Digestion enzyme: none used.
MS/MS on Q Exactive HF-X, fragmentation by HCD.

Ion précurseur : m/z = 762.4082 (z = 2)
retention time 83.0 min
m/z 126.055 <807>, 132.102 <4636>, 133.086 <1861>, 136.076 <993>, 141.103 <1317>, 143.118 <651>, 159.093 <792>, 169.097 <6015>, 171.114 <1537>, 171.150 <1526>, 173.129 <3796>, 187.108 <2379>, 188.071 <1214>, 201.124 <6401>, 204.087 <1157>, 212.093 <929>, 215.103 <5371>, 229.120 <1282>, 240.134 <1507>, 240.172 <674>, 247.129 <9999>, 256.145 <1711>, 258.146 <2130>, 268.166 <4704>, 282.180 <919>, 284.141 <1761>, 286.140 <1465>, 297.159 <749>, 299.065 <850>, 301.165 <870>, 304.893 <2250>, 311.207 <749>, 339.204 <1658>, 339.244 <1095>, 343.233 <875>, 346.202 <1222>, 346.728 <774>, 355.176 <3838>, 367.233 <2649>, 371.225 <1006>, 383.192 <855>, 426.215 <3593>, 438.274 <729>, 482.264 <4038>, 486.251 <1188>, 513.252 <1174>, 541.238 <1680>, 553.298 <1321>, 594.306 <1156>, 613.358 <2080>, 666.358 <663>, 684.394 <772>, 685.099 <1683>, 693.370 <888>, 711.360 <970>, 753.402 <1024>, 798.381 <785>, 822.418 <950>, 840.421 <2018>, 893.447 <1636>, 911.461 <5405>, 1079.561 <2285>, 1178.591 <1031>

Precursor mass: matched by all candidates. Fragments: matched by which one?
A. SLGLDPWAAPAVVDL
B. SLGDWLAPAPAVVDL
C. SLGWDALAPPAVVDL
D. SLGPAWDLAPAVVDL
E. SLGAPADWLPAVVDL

A, that is, SLGLDPWAAPAVVDL. Matched b and y ion counts: 12 for A, 10 for B, 8 for C, 10 for D and 9 for E.

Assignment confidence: 99%
Fragment ions:
* 132.102 = y1
* 247.129 = y2
* 346.202 = y3
* 613.358 = y6
* 684.394 = y7
* 201.124 = b2
* 258.146 = b3
* 371.225 = b4
* 486.251 = b5
* 840.421 = b8
* 911.461 = b9
* 1079.561 = b11
* 229.120 = y2-18
* 240.134 = b3-18
* 822.418 = b8-18
* 893.447 = b9-18
* 173.129 = a2
* 343.233 = a4
* 753.402 = parent-18(2+)
* 141.103 = AP-28 internal
* 143.118 = LG-28 internal
* 169.097 = AP internal
* 171.114 = LG internal
* 187.108 = VD-28 internal
* 215.103 = VD internal
* 256.145 = PW-28 internal
* 268.166 = PAV internal
* 284.141 = PW internal
* 286.140 = GLD internal
* 339.204 = APAV internal
* 355.176 = PWA internal
* 367.233 = PAVV internal
* 383.192 = GLDP internal
* 426.215 = PWAA internal
* 482.264 = PAVVD internal
* 594.306 = PWAAPA internal
* 159.093 = immonium W